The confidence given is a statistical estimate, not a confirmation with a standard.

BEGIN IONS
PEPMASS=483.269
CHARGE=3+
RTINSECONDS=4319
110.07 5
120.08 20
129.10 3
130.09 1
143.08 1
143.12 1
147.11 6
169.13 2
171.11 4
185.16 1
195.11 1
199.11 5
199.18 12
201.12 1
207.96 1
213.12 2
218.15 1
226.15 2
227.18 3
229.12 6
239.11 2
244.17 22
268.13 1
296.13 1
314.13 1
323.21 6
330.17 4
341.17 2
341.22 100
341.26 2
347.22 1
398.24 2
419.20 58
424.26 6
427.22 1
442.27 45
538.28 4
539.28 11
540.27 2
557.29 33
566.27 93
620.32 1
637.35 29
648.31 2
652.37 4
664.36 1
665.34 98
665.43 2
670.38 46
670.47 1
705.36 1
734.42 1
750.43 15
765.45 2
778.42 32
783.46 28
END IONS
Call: RFDFVIIDTPPK - 0.99
Modifications: none | Calculated mass: 1446.7871 Da | Explained intensity: 96% | From protein: Cobyrinic acid a,c-diamide synthase (Pden_1306, A1B1L7)
Peak labels: Imm-F (120.08), y1-H2O (129.10), y1-NH3 (130.09), y1 (147.11), y3++ (171.11), int PP (195.11), int TP (199.11), int II-CO (199.18), int ID-CO (201.12), y4-NH3++ (213.12), y2-H2O (226.15), int II (227.18), int ID (229.12), y2 (244.17), int DTP-H2O (296.13), int DTP (314.13), y3-H2O (323.21), int IDT (330.17), y3 (341.22), b3 (419.20), y4-H2O (424.26), int IDTP (427.22), y4 (442.27), a4 (538.28), y5-H2O (539.28), y5 (557.29), b4 (566.27), y11-H2O++ (637.35), b5-NH3 (648.31), y6-H2O (652.37), b5 (665.34), y6 (670.38), a6 (750.43), y7-H2O (765.45), b6 (778.42), y7 (783.46)

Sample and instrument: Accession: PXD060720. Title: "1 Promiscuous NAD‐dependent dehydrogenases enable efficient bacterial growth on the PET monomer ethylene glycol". The sample derives from Paracoccus denitrificans SD1. Recorded for this sample: material: cells. Digestion protease: trypsin. The spectra come from Orbitrap Exploris 480, and fragmentation was by HCD.